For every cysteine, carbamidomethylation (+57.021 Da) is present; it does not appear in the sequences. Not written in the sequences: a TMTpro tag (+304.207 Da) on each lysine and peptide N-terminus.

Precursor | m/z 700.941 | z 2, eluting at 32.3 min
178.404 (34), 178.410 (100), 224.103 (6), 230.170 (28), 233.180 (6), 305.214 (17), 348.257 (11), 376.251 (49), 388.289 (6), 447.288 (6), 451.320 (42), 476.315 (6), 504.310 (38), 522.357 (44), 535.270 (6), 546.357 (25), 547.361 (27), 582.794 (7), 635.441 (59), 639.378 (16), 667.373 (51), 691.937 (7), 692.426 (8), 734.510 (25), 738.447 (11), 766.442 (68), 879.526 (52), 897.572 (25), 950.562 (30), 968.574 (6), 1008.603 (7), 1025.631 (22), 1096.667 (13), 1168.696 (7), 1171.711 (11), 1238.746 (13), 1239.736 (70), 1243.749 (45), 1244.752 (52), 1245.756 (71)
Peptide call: AQYVLAK
Confidence: very strong
PTMs: only the fixed ones
Calculated monoisotopic mass: 1399.8684 Da
Share of listed intensity explained: 52%
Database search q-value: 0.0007
Organism: Homo sapiens
What each peak is:
cleaved tag: 305.214
a1: 348.257
b1: 376.251
y1: 451.320
a2: 476.315
b2: 504.310
y2: 522.357
y3: 635.441
a3: 639.378
b3: 667.373
p-H2O++: 691.937
p-NH3++: 692.426
y4: 734.510
a4: 738.447
b4: 766.442
b5: 879.526
y5: 897.572
b6: 950.562
y6-NH3: 1008.603
y6: 1025.631

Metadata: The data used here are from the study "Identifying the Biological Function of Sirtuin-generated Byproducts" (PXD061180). Organism(s): Homo sapiens. Sample details: strain: HCT116; material: cell lysate; extract: soluble fraction after 48-58 °C heat gradient; multiplexed treatments: water control, O-acetyl-ADP-ribose, ADP-ribose, nicotinamide, NAD, AMP (1 mM each). Enzyme: trypsin. Spectra were acquired by HCD fragmentation; the instrument was Orbitrap Fusion Lumos.